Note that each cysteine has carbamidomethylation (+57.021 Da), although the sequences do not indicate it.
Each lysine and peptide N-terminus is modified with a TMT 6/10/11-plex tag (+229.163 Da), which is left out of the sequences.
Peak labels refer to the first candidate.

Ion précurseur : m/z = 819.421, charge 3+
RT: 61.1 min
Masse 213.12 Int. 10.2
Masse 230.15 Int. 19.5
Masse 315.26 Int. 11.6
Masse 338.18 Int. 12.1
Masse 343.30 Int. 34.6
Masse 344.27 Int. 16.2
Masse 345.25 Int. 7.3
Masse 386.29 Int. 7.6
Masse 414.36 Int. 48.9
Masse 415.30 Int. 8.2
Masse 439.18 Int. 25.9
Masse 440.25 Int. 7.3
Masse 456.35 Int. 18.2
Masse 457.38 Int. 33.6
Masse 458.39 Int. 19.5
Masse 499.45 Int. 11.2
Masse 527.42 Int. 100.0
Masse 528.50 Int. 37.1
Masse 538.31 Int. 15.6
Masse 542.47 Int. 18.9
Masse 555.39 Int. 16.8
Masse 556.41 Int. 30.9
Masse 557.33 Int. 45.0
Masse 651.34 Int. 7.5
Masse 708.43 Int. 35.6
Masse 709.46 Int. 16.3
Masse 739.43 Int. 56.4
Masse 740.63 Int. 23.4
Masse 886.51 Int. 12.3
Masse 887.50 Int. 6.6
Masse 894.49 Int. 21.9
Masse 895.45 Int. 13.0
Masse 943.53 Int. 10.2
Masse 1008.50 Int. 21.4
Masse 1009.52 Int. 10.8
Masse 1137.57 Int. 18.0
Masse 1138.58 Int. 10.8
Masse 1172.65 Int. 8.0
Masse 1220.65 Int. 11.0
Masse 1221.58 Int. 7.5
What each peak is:
m/z 527.42: b3
m/z 739.43: b5
m/z 414.36: b2
m/z 528.50: b3 isotope
m/z 708.43: y6
m/z 343.30: b1
m/z 439.18: y3
m/z 894.49: y7
m/z 1008.50: y8
m/z 1137.57: y9
m/z 709.46: y6 isotope
m/z 538.31: y4
m/z 895.45: y7 isotope
m/z 886.51: b6
m/z 338.18: y2
m/z 315.26: a1
m/z 499.45: a3
m/z 1138.58: y9 isotope
m/z 943.53: b7
m/z 415.30: b2 isotope
m/z 1172.65: b10
m/z 386.29: a2
m/z 651.34: y5
m/z 440.25: y3 isotope
m/z 887.50: b6 isotope
Ranked matches:
1. IAIPDFGTGAM[+15.9949]ENWGLVTYR (prob. 99%)
Modifications: oxidation on M11
Share of listed intensity explained: 66%
Cleavages seen: 15 of 19
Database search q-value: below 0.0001
Organism: Mus musculus
Stretches of unproven order: P4-D5, T8-A10, Y19-R20

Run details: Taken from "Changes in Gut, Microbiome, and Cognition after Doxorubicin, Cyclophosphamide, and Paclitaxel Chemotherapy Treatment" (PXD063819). organism=Mus musculus. The digestion used trypsin. The experiment used Orbitrap Eclipse as its mass spectrometer. The fragment scans are low resolution (about ±0.5 m/z).